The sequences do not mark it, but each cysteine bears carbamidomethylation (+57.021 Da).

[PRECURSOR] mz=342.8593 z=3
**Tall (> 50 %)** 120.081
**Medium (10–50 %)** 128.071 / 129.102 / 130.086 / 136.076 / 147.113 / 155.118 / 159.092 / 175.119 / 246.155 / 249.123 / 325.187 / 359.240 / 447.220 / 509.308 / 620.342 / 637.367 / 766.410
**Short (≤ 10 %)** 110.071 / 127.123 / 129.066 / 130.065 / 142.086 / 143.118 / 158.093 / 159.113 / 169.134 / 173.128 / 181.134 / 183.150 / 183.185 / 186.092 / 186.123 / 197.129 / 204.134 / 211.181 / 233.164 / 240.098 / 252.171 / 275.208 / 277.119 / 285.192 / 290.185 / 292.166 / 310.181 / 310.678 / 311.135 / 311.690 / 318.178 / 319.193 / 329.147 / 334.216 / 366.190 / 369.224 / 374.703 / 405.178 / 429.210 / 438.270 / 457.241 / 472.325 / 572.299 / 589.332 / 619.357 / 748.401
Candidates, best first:
1. LFEQAYKK, probability 0.99
Modifications: none
Neutral mass: 1025.556 Da
Order taken from the database: none
Annotated peaks:
120.081,immonium F
129.102,y1-H2O
147.113,y1
136.076,immonium Y
509.308,y4
130.086,y1-NH3
766.410,y6
637.367,y5
620.342,y5-NH3
275.208,y2
374.703,y6-H2O 2+
233.164,a2
438.270,y3
310.678,y5-NH3 2+
311.135,internal EQA-H2O
457.241,y7 2+
329.147,internal EQA
748.401,y6-H2O
405.178,internal FEQ

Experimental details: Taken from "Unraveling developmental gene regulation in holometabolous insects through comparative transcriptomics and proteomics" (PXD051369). The sample comes from Bombyx mori. Peptides were produced with trypsin as the protease. For these measurements the instrument was Orbitrap Exploris 480 and fragmentation was done by HCD.